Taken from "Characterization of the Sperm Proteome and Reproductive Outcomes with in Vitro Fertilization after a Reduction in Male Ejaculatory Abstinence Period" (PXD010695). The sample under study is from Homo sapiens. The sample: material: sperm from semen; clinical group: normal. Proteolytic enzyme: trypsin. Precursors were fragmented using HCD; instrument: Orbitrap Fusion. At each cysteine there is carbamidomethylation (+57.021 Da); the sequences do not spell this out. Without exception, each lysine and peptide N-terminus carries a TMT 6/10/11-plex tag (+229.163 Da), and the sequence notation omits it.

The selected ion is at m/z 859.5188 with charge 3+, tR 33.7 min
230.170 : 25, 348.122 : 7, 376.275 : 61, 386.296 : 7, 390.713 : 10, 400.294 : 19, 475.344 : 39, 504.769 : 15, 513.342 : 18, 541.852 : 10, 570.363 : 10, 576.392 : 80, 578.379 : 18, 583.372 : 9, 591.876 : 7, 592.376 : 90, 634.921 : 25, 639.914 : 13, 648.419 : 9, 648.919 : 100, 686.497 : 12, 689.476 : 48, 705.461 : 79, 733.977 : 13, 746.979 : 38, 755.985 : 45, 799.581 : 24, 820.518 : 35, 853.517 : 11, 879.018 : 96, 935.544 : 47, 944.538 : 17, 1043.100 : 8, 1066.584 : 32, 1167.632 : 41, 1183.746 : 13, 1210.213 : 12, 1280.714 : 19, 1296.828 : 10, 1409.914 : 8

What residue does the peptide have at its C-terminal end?
It is lysine (K).

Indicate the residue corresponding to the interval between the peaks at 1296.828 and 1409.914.
The interval measures 113.086 and matches leucine or isoleucine (L/I), residue mass 113.084.

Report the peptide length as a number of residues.
17 residues long.

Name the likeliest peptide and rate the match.
VKIPEGTILTMDMLTVK
Probability correct: 99%
Other candidates: none in contention

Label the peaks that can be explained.
intact tag at 230.170 | int(TMD) at 348.122 | y1 at 376.275 | b3++ at 400.294 | y2 at 475.344 | b5++ at 513.342 | b6++ at 541.852 | y3 at 576.392 | b7-H2O++ at 583.372 | b7++ at 592.376 | b8-H2O++ at 639.914 | b8++ at 648.919 | b2 at 686.497 | y4 at 689.476 | b9++ at 705.461 | b10-H2O++ at 746.979 | b10++ at 755.985 | b3 at 799.581 | y5 at 820.518 | precursor-H2O+++ at 853.517 | b12++ at 879.018 | y6 at 935.544 | b13++ at 944.538 | b15-NH3++ at 1043.100 | y7 at 1066.584 | y8 at 1167.632 | b7 at 1183.746 | y9 at 1280.714 | b8 at 1296.828 | b9 at 1409.914

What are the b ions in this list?
b2, b3, b5, b6, b7, b8, b9, b10, b12 and b13.